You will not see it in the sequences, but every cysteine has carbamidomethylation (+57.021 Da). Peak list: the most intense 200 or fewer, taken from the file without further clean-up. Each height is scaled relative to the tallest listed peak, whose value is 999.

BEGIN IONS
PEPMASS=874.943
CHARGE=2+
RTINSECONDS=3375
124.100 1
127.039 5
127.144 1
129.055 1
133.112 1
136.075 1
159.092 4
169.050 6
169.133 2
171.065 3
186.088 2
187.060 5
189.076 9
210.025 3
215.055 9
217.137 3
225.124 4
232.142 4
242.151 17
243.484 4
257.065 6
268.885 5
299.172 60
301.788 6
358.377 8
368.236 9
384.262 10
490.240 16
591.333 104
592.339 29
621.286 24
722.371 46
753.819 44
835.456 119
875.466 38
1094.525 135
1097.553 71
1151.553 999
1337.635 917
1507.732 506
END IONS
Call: IQGLWGGSDIMPYVGR
ID confidence: very strong
Monoisotopic mass: 1747.8716 Da
Share of listed intensity explained: 91%
Protein match: Conserved secreted protein, NPL/P60 family (CMN_00800, A0AAI8ZH03)
Location: 425-440
Taxon: Clavibacter nebraskensis
Measured neutral mass: 1747.871 Da
Residues whose order the peaks leave open: I1-Q2, G7-D9, P12-V14, G15-R16
Interpreted peaks:
136.075: Imm-Y
159.092: Imm-W
186.088: int QG
225.124: b2-17
232.142: y2
242.151: b2
299.172: b3
591.333: y5
592.339: y5 iso1
722.371: y6
835.456: y7
1094.525: y10
1151.553: y11
1337.635: y12
1507.732: y14

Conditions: The sample under study is from Clavibacter nebraskensis NCPPB 2581. Secretomes of a highly aggressive and a weakly aggressive Clavibacter nebraskensis strain were compared after growth in host (corn) and non-host (tomato) xylem sap. The design crosses two strains with two xylem sap media, with biological replicates, analysed by bottom-up proteomics. Sample details: material: bacterial secretome; strain: DOAB232 (weakly aggressive); medium: tomato xylem sap (non-host). Digestion protease: trypsin. Instrument of acquisition: Q Exactive.